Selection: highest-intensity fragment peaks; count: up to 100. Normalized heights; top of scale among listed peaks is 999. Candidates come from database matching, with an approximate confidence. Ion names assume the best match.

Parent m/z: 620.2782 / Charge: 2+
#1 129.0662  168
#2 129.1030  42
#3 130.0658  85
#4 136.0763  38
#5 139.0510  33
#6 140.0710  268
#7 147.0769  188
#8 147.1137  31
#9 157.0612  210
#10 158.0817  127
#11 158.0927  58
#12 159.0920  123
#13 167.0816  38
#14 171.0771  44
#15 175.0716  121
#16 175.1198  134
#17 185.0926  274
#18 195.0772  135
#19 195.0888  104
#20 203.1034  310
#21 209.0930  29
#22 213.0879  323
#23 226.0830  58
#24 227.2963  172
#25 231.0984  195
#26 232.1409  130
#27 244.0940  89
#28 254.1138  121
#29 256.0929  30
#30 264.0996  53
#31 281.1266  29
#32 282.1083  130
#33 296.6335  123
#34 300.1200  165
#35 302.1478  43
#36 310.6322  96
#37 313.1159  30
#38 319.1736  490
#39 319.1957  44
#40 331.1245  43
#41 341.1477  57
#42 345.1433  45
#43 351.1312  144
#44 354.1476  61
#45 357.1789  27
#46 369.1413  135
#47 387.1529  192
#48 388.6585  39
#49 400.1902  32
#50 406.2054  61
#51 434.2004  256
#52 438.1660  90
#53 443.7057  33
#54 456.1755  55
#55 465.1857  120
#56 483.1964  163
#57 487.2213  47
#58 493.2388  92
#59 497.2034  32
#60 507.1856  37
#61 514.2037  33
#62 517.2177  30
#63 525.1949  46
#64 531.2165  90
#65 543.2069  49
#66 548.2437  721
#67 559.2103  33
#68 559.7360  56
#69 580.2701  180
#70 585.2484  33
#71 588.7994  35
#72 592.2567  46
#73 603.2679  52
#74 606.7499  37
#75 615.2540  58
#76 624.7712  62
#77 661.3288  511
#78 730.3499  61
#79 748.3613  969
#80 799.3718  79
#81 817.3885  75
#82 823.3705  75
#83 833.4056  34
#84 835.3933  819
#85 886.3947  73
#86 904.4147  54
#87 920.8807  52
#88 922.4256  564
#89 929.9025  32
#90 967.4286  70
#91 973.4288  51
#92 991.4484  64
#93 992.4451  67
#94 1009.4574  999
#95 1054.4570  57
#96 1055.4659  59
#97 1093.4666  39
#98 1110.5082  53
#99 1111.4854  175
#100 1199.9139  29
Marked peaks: y1 +R 175.1198 | y2 +G 232.1409 | y3 +S 319.1736 | y4 +D 434.2004 | y5 +N 548.2437 | y6 +L 661.3288 | y7 +S 748.3613 | y8 +S 835.3933 | y9 +S 922.4256 | y10 +S 1009.4574 | y11 +T 1110.5082 | b2 +ET 231.0984 | y1-NH3 158.0927 | y3-NH3 302.1478 | y5-NH3 531.2165 | y7-H2O 730.3499 | y8-H2O 817.3885 | y9-H2O 904.4147 | y10-H2O 991.4484 | b2-H2O 213.0879 | b3-H2O 300.1200 | b4-H2O 387.1529 | a2 203.1034 | int SS-CO 147.0769 | int SS-H2O 157.0612 | int SS 175.0716 | y10-H2O 13C 992.4451
Candidate: ETSSSSLNDSGR [99%]
Modifications: none
Monoisotopic mass: 1238.5375 Da
Intensity explained: 59%
Backbone bonds with an ion: 11 of 11
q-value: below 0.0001
Precursor neutral mass: 1238.542 Da

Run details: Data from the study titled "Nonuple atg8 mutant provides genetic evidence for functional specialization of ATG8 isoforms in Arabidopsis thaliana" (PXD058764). Organism(s): Arabidopsis thaliana. The study tests whether the nine ATG8 isoforms of Arabidopsis thaliana have specialised functions, using a nonuple atg8 mutant complemented with single isoforms. Proximity labelling proteomics (TurboID fused to ATG8A or ATG8H, with TurboID alone as control) in seedlings under nitrogen starvation or control medium identifies isoform-specific interactors. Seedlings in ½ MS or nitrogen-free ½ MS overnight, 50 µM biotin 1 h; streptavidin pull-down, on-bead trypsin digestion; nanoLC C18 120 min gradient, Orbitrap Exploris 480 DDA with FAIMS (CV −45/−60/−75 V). Experimental condition: strain: Col-0; material: seedlings, 7-day-old; extract: streptavidin pull-down of biotinylated proteins, on-bead trypsin digest. Digestion enzyme: trypsin. MS/MS on Orbitrap Exploris 480, fragmentation by HCD.